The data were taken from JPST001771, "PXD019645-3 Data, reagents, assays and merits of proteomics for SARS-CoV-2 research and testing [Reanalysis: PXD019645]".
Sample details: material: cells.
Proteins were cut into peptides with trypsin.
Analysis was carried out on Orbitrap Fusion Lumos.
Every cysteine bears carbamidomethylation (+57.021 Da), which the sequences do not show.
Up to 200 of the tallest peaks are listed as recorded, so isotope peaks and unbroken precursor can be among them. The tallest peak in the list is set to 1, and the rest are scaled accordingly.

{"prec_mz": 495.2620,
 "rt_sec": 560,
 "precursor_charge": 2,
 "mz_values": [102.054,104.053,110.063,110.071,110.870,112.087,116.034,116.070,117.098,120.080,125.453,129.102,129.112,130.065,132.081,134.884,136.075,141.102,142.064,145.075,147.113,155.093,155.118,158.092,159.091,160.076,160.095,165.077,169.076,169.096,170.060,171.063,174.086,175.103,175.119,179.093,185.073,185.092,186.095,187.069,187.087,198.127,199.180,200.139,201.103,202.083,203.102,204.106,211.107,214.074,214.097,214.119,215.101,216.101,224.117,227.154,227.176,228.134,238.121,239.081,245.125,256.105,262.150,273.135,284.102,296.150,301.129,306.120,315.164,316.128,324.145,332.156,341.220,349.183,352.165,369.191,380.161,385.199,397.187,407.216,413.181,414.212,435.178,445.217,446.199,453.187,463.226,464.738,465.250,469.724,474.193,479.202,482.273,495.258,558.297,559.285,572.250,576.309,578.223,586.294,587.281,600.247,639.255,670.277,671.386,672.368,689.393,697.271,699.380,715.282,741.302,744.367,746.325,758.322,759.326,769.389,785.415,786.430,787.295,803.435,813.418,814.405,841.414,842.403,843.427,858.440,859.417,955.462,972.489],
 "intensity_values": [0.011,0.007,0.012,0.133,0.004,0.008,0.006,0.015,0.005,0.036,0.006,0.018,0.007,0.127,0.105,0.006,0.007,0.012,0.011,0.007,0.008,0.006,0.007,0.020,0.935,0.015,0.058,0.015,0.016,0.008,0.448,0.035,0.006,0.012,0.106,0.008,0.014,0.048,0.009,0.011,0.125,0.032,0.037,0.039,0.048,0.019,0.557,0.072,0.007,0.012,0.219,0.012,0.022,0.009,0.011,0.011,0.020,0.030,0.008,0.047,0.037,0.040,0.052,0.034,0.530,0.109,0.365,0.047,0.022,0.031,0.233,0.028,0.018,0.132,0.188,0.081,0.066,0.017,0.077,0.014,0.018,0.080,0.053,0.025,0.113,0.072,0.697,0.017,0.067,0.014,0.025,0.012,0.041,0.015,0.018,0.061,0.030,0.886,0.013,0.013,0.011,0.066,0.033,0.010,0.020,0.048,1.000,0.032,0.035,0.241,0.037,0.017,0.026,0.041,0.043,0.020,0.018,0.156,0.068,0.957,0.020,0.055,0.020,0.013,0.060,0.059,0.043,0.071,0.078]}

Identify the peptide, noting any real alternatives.
1. WNLLNSSR	firm, 99%

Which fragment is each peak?
175.119,y(1)
262.150,y(2)
349.183,y(3)
463.226,y(4)
576.309,y(5)
689.393,y(6)
803.435,y(7)
301.129,b(2)
414.212,b(3)
158.092,y(1)-NH3
245.125,y(2)-NH3
332.156,y(3)-NH3
445.217,y(4)-H2O
446.199,y(4)-NH3
558.297,y(5)-H2O
559.285,y(5)-NH3
671.386,y(6)-H2O
672.368,y(6)-NH3
284.102,b(2)-NH3
397.187,b(3)-NH3
273.135,a(2)
495.258,precursor++
174.086,int NS-CO
199.180,int LL-CO
200.139,int NL-CO
202.083,int NS
227.176,int LL
228.134,int NL
315.164,int LNS
341.220,int NLL
112.087,immonium R-NH3
129.112,immonium R
159.091,immonium W
160.095,immonium W isotope